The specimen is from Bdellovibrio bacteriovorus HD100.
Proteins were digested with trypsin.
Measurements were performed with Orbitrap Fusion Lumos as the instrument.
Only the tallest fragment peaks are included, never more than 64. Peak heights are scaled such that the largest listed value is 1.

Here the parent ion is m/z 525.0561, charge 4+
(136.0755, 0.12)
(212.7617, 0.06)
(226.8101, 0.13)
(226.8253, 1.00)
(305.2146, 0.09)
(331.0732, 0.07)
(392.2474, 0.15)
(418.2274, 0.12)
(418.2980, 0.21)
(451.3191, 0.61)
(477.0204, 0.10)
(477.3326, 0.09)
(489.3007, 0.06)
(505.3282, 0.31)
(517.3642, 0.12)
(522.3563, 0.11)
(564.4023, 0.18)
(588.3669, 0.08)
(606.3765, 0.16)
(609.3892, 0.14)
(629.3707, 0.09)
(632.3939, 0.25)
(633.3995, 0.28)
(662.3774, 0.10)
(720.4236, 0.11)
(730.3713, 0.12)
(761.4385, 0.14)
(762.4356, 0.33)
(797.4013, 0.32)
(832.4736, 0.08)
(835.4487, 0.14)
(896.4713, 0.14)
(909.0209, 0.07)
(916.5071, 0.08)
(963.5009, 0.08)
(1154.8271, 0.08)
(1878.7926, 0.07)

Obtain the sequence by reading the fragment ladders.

Converting the precursor at m/z 525.0561 (4+) to neutral mass gives 2096.195 Da.

y series, read from the C-terminus, starting from water plus a proton (19.018):
y1 451.3191: +432.3013 = K(+304.21)
y2 522.3563: +71.0372 = A
y3 609.3892: +87.0329 = S
Gap between the last y ion and the whole peptide (MH+): 1487.81 = a stretch of undetermined residues

b ladder, starting at 1.007 for a proton, read from the N-terminus:
b1 392.2474: +391.2401 = S with the terminal +304.21
b2 505.3282: +113.0808 = L/I
b3 606.3765: +101.0483 = T
b4 720.4236: +114.0471 = N
b5 835.4487: +115.0251 = D
b6 963.5009: +128.0522 = Q

Given the precursor mass, the b ion at 963.5009 and the y ion at 609.3892 break bonds that are 525.32 apart: a stretch of undetermined residues

So far the sequence reads (+304.21)-SLTNDQ<525.32>SAK(+304.21), with masses in place of the unread parts. Mass does not tell L from I, so L stands for either.

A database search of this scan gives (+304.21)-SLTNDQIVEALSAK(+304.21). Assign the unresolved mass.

The gap of 525.32 is IVEAL, calculated 525.316.
Peptide mass: 2096.197 Da (calculated).

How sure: 0.99
Explained peaks: whole tag = 305.2146, b1 = 392.2474, y1 = 451.3191, a2 = 477.3326, b2 = 505.3282, y2 = 522.3563, b3-H2O = 588.3669, b3 = 606.3765, y3 = 609.3892, b4 = 720.4236, b5 = 835.4487, b6 = 963.5009